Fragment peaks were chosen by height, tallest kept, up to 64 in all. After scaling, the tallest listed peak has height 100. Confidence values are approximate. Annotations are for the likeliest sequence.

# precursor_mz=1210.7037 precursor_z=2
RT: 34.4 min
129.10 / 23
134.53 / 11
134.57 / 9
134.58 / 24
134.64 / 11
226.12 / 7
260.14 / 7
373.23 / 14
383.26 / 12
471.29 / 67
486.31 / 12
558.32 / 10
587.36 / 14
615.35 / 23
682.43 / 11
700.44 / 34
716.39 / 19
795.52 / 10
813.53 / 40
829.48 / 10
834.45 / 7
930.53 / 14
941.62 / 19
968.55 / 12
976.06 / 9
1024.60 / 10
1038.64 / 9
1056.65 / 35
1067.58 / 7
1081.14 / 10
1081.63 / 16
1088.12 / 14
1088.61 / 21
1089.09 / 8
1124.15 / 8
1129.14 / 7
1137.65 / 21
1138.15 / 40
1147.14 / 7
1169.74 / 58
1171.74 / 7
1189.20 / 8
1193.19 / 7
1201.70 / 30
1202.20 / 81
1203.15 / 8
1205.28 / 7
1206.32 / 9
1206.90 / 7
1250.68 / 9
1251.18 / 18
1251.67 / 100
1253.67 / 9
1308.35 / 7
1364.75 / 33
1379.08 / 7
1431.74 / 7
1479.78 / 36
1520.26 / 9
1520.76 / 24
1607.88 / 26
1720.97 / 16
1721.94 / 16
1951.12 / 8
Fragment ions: y1-H2O 129.10, PQ internal 226.12, b2 260.14, b3 373.23, y4 471.29, b4 486.31, y5 558.32, b5 587.36, y6 615.35, b6-H2O 682.43, b6 700.44, y7 716.39, b7-H2O 795.52, b7 813.53, y8 829.48, y9 930.53, b8 941.62, y19++ 1024.60, b9-H2O 1038.64, b9 1056.65, y10 1067.58, y20++ 1081.14, b20++ 1088.12, b21-NH3++ 1129.14, b21++ 1137.65, b21++ isotope 1138.15, b10 1169.74, precursor-H2O++ 1201.70, precursor-NH3++ 1202.20, y12 1251.67, y13 1364.75, y14 1479.78, y15 1607.88, y16 1720.97
Sequences that fit:
  MKLLTLLKDLPSHTLTGSPQVK, probability 99%
Modified residues: none | Elemental formula: C109H190N28O31S | Calculated monoisotopic mass: 2419.3873 Da | Mass error: +2.3 ppm | Bonds covered: 18 of 21 | Protein: UDP-N-acetylmuramoyl-L-alanyl-D-glutamate--2,6-diaminopimelate ligase (murE, B2UPL3) | Residues: 1-22 | Neutral mass: 2419.393 Da

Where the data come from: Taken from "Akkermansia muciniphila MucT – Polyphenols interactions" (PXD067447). The sample under study is from Akkermansia muciniphila ATCC BAA-835. For digestion, trypsin was used. Instrument used: Orbitrap Exploris 480. Fragmentation used: HCD.